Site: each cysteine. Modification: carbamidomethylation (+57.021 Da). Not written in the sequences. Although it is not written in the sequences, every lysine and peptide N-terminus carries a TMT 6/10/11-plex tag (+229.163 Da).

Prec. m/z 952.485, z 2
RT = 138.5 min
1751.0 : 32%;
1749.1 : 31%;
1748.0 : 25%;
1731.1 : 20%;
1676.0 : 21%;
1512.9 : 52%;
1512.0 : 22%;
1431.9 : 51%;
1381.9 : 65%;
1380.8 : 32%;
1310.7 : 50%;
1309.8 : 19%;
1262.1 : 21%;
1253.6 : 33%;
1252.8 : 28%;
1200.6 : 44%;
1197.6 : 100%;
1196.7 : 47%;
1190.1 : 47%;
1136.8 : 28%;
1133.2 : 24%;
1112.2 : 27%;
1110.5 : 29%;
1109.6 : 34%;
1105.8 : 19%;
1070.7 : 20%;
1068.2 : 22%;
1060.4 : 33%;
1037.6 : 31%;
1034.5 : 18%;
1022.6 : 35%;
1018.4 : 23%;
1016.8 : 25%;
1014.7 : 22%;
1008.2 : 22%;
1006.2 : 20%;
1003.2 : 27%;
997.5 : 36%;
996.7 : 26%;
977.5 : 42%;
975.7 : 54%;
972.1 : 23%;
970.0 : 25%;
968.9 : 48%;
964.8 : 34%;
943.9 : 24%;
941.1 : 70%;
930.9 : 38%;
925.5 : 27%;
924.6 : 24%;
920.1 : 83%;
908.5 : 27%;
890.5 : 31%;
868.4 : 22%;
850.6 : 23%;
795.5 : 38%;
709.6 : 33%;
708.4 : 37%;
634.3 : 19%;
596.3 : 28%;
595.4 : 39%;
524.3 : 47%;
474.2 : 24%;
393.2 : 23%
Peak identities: 474.2 -> y4, 634.3 -> y5 +C, 868.4 -> y7 +SF, 996.7 -> y8 +Q, 1109.6 -> y9 +L, 1196.7 -> y10 +S, 1309.8 -> y11 +L, 1380.8 -> y12 +A, 393.2 -> b1 +Y, 524.3 -> b2 +M, 595.4 -> b3 +A, 708.4 -> b4 +L, 795.5 -> b5 +S, 908.5 -> b6 +L, 890.5 -> b6-H2O, 1105.8 -> b8-H2O, 1252.8 -> b9-H2O, 1110.5 -> y9 isotope
Peptide: YMALSLQSFCPTTR
Chance of being right: 99%
Molecular formula: C81[13C]4H135N20[15N]O24S2
Calculated mass: 1902.9535 Da
Explained intensity: 25%
Cleavages seen: 9 of 13
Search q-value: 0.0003
Protein's organism: Homo sapiens
Order taken from the database: S8-F9, P11-R14

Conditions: Biological source: Homo sapiens. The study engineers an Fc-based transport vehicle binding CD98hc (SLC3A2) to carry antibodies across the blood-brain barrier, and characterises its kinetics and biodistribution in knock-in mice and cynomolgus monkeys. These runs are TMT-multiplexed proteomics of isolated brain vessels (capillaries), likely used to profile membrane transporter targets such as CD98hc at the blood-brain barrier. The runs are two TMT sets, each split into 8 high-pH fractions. enzyme=trypsin. Instrument and fragmentation method: Orbitrap Fusion, CID. Expect fragment mass errors of up to 0.5 m/z.